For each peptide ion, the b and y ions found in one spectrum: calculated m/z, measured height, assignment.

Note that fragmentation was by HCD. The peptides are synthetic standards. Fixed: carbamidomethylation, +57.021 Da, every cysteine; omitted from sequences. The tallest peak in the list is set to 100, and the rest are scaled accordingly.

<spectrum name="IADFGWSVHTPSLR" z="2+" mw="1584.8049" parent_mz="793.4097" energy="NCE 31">
<mzs>175.119 185.128 288.203 300.155 448.751 472.288 504.245 541.791 570.301 573.336 643.836 690.325 701.349 710.394 736.868 777.357 809.463 896.495 1013.484 1082.574 1114.532 1139.596 1286.664 1401.691</mzs>
<intensities>29 16 24 53 6 92 8 12 22 56 40 8 28 100 22 8 31 92 9 28 12 58 14 16</intensities>
<annotation>"y1" "b2" "y2" "b3" "y8++" "y4" "b5" "y9++" "y10++" "y5" "y11++" "b6" "y12++" "y6" "y13++" "b7" "y7" "y8" "b9" "y9" "b10" "y10" "y11" "y12"</annotation>
</spectrum>

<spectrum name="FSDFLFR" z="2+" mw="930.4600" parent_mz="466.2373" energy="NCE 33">
<mzs>175.119 235.108 322.187 350.135 435.271 582.340 697.367 784.399</mzs>
<intensities>17 17 11 15 20 55 78 100</intensities>
<annotation>"y1" "b2" "y2" "b3" "y3" "y4" "y5" "y6"</annotation>
</spectrum>

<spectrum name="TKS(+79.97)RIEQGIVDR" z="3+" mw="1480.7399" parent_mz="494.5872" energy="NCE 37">
<mzs>175.119 195.111 230.150 251.653 277.128 280.164 290.146 389.214 398.192 502.298 543.307 553.249 559.320 626.806 687.378 816.421 929.505</mzs>
<intensities>100 6 23 1 1 1 22 80 2 22 30 2 82 2 30 13 11</intensities>
<annotation>"y1" "y3++" "b2" "y4++" "b4++" "y5++" "y2" "y3" "b6++" "y4" "y9++" "b4" "y5" "y10++" "y6" "y7" "y8"</annotation>
</spectrum>